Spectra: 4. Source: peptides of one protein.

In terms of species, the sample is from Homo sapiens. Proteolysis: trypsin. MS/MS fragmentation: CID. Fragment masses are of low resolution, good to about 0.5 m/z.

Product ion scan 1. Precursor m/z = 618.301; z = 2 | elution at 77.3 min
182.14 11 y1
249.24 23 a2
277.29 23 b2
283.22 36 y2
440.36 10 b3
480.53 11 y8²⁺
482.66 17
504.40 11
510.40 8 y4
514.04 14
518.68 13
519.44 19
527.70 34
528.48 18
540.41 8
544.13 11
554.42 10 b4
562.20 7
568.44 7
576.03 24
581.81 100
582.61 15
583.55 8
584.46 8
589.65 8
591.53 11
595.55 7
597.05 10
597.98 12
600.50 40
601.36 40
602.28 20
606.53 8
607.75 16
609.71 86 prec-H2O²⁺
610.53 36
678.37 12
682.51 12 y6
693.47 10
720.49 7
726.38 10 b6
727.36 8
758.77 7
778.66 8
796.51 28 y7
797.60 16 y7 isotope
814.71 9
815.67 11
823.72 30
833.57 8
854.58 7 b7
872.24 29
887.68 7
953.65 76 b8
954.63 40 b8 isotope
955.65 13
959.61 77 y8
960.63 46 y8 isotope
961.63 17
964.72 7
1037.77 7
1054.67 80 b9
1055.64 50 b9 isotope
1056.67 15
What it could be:
- IYYNGDKVTY (99%)

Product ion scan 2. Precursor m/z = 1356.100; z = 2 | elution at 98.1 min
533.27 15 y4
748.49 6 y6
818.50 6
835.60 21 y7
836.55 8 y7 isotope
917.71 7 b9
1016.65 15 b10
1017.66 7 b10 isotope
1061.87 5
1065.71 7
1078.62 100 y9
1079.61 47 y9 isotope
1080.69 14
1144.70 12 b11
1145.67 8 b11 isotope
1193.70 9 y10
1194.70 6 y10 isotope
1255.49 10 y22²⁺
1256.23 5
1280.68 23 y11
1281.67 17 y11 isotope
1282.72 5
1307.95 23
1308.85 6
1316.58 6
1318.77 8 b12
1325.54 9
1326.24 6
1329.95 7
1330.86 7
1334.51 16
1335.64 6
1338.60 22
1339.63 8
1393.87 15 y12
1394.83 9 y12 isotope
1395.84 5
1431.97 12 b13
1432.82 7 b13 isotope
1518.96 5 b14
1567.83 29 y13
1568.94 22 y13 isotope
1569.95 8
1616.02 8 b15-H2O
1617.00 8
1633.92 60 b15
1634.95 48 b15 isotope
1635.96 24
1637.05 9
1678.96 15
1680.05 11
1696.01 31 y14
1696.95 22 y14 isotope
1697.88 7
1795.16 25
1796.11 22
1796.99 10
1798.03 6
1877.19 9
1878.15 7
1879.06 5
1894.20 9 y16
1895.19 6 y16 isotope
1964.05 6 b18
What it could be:
- TTGGKDEEVVQC[Propionamide]LSDGWSSQPTC[Carbamidomethyl]R (90%)

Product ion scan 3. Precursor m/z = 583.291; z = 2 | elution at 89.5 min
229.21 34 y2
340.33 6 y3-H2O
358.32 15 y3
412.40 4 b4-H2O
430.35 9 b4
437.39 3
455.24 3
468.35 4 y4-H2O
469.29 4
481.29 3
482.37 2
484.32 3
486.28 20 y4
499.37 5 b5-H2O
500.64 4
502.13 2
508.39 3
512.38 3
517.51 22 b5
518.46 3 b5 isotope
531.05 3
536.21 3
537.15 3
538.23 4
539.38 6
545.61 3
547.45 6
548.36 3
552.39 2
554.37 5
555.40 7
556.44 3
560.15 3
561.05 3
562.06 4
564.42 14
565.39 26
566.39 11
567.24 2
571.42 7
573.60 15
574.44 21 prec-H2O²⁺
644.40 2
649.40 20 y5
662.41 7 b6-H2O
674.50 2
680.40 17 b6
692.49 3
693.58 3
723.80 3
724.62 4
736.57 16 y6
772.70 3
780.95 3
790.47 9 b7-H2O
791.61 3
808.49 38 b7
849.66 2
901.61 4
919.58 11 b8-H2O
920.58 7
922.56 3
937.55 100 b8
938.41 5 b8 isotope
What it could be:
- QSTLSYQEPL (99%)

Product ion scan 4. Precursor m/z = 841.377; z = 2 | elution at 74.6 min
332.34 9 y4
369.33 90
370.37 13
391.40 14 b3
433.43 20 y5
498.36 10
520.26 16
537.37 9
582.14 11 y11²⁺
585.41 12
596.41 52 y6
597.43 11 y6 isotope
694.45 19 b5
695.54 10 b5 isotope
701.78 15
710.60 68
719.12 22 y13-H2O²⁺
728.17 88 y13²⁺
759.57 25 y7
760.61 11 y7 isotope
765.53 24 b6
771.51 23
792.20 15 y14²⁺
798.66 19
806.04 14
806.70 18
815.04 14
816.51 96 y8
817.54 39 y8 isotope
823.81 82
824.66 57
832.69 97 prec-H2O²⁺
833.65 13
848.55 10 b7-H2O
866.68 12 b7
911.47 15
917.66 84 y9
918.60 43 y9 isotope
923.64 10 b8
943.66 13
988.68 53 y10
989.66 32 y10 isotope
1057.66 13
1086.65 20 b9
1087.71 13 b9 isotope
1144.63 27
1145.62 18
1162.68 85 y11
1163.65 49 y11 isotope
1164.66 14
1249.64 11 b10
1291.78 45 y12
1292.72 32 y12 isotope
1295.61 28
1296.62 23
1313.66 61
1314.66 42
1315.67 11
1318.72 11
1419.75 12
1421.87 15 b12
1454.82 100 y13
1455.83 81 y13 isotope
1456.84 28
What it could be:
- VQYEC[Propionamide]ATGYYTAGGK (90%)

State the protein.
Coagulation factor XIII B chain (F13B, P05160).

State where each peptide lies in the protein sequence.
TTGGKDEEVVQCLSDGWSSQPTCR (124-147), VQYECATGYYTAGGK (176-190), IYYNGDKVTY (353-362), QSTLSYQEPL (650-659).

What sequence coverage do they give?
9% of the sequence (59 out of 661 residues).